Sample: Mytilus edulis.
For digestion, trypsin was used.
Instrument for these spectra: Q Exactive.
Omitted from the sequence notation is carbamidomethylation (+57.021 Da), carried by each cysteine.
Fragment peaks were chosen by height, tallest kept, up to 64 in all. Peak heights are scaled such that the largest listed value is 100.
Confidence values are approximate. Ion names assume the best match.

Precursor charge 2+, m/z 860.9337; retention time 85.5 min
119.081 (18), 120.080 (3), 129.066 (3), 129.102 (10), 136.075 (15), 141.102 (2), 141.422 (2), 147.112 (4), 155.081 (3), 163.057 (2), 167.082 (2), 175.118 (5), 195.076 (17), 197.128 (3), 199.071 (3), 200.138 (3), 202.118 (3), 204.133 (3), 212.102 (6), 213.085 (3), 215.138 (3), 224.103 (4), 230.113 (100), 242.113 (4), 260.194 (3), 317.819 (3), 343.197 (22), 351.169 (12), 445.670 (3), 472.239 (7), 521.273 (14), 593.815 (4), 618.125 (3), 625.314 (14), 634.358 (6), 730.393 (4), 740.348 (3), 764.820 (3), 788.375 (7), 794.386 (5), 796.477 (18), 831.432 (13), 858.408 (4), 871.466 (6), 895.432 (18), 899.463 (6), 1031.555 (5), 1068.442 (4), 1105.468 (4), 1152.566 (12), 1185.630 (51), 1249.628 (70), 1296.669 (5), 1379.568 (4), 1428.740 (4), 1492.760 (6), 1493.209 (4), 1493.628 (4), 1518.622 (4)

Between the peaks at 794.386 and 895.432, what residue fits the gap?
Observed 101.046, residue mass 101.048, matched to threonine (T).

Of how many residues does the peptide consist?
16 residues long.

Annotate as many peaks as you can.
y1-H2O 129.102
y1 147.112
int. PG 155.081
int. IT-H2O 197.128
a2 202.118
y2 204.133
b2-H2O 212.102
b2-NH3 213.085
int. IT 215.138
int. PGS-H2O 224.103
b2 230.113
int. PGS 242.113
b3 343.197
y3 351.169
b4 472.239
y5 521.273
y12^2 625.314
y6 634.358
y7-CH4SO 730.393
y7 794.386
y8-CH4SO 831.432
y8 895.432
y10-CH4SO 1031.555
y11 1152.566
y12-CH4SO 1185.630
y12 1249.628

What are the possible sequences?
{"TQIEPGSITCLGIM[+15.9949]GK": "99%"}

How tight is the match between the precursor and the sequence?
That is an error of -0.4 ppm, since the calculated m/z is 860.9340.

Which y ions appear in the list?
y1, y2, y3, y5, y6, y7, y8, y11 and y12.

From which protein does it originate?
peptidyl-tRNA hydrolase (MEDL_49357, A0A8S3U458), residues 210 to 225.

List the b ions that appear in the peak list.
b2, b3 and b4.